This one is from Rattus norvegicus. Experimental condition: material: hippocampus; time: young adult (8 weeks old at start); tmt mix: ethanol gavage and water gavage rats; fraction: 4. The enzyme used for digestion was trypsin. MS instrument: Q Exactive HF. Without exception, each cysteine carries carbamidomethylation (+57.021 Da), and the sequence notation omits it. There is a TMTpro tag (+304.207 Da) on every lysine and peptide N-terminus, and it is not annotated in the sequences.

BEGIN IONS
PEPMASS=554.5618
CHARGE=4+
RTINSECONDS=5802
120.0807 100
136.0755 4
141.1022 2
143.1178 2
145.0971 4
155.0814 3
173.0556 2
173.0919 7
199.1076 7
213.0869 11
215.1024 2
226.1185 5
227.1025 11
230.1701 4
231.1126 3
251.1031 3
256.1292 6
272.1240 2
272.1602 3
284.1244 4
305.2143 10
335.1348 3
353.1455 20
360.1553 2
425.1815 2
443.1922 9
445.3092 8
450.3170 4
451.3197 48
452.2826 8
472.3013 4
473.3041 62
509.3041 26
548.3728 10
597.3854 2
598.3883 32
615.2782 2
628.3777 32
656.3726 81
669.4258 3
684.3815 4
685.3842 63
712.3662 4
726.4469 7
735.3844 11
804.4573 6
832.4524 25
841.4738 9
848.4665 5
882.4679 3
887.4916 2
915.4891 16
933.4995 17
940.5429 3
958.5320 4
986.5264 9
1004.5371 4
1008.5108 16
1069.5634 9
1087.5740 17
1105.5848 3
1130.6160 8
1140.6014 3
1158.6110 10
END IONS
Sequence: PAPDFTATAVVDGAFK
Probability: 0.99
Runners-up: -
Mods: only the fixed ones | Formula: C90[13C]14H161N19[15N]4O29 | Theoretical neutral mass: 2214.2182 Da | Precursor neutral mass: 2214.218 Da | Residues the ladder does not order: P1-A2, P3-D4, A9-V10
Annotated peaks: 451.3197: y1+ | 598.3883: y2+ | 669.4258: y3+ | 726.4469: y4+ | 841.4738: y5+ | 940.5429: y6+ | 473.3041: b2+ | 685.3842: b4+ | 832.4524: b5+ | 933.4995: b6+ | 1004.5371: b7+ | 1105.5848: b8+ | 915.4891: b6-H2O+ | 986.5264: b7-H2O+ | 1087.5740: b8-H2O+ | 1158.6110: b9-H2O+ | 445.3092: a2+ | 804.4573: a5+ | 145.0971: internal TA-CO | 155.0814: internal TA-H2O | 173.0556: internal DG | 173.0919: internal TA | 213.0869: internal PD | 215.1024: internal VD | 272.1240: internal VDG | 272.1602: internal TAV | 284.1244: internal APD | 360.1553: internal PDF | 120.0807: F immonium | 305.2143: whole tag